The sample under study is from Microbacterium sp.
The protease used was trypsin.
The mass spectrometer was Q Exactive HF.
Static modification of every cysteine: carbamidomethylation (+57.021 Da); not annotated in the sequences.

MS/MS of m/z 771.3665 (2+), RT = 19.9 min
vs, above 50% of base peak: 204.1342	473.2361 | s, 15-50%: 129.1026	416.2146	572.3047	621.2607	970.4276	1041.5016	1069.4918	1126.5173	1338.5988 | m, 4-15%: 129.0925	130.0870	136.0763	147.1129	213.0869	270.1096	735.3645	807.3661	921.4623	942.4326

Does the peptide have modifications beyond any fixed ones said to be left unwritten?
No, nothing to report.

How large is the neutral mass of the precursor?
1540.718 Da, where the mass equals 2 times (m/z − 1.00728).

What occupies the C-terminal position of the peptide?
K, lysine.

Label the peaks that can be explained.
y5: 473.24
y2: 204.13
b10: 1126.52
b9: 1069.49
b12: 1338.60
a9: 1041.50
b8: 970.43
y4: 416.21
b5: 621.26
y6: 572.30
y1-H2O: 129.10
b7: 807.37
y1: 147.11
y7: 735.36
immonium Y: 136.08
y1-NH3: 130.09
int GPD: 270.11
a8: 942.43
y9: 921.46
int PD: 213.09

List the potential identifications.
YREGDSVYVGPDGK (confident, 99%)

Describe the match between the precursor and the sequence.
The expected m/z is 771.3652, making the error +1.7 ppm.

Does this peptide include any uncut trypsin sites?
The number of missed sites is 1: after R2.